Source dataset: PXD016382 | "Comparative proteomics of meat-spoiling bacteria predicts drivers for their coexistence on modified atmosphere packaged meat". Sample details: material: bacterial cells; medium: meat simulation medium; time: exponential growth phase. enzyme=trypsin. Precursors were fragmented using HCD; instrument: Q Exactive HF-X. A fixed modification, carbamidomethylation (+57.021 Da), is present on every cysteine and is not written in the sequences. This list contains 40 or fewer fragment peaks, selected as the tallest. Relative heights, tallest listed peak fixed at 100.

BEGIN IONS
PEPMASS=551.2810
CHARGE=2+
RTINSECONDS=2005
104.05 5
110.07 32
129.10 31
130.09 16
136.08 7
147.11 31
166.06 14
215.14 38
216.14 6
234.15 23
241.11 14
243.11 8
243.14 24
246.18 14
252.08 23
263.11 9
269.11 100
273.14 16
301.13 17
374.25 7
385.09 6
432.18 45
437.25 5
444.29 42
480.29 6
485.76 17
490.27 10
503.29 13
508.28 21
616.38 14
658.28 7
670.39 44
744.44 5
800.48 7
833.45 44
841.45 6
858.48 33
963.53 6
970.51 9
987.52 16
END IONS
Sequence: MHYPEPISK
P(correct): 99%
Modified residues: none
Chemical formula: C50H76N12O14S
Precursor error: +13.6 ppm
Intensity explained: 65%
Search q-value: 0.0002
Peaks accounted for:
ion	m/z
y1	147.11
y2	234.15
y4	444.29
y6	670.39
y7	833.45
y8	970.51
y8^2	485.76
b2	269.11
b3	432.18
b5	658.28
y1-H2O	129.10
y1-NH3	130.09
y2-H2O	216.14
a2	241.11
internal-HY-CO	273.14
internal-HY	301.13
internal-PEPI	437.25
imm(M)	104.05
imm(H)	110.07
imm(Y)	136.08